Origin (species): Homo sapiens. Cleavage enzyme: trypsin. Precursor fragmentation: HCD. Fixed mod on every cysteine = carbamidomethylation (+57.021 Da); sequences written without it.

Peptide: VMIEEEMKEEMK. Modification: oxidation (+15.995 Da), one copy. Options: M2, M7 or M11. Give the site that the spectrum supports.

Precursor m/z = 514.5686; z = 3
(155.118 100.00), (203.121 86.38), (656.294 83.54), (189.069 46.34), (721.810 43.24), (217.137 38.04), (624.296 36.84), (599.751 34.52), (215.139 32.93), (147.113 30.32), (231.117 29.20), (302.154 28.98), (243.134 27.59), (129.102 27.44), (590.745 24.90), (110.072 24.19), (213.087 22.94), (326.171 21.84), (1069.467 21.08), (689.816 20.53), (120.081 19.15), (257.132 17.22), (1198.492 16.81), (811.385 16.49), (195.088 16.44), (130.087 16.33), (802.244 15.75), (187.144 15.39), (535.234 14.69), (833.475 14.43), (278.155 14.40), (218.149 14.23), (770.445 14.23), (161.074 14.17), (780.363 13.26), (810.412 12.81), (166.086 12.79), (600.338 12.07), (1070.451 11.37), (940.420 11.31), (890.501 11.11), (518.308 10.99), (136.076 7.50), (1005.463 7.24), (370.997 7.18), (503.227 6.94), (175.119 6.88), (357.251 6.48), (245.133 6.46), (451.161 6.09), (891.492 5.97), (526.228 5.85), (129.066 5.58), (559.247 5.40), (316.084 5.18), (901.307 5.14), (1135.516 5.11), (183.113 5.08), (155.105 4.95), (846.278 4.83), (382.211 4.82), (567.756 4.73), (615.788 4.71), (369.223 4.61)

y2 at 278.155 and b9 at 1135.516 will fit M7 but will not fit M11. b2 at 231.117, y9++ at 599.751 and y10++ at 656.294 will fit M7 but will not fit M2. The peptide is VMIEEEM[Oxidation]KEEMK, with the modification on M7.

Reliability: 0.95
Fragment matches: y1 147.113, y2 278.155, y6 811.385, y7 940.420, y8 1069.467, y8++ 535.234, y9 1198.492, y9++ 599.751, y10++ 656.294, y11++ 721.810, b2 231.117, b9 1135.516, y1-H2O 129.102, y1-NH3 130.087, y8-CH4SO 1005.463, y8-H2O++ 526.228, y9-CH4SO++ 567.756, y9-H2O++ 590.745, y10-CH4SO++ 624.296, y11-CH4SO++ 689.816, b9-H2O++ 559.247, a2 203.121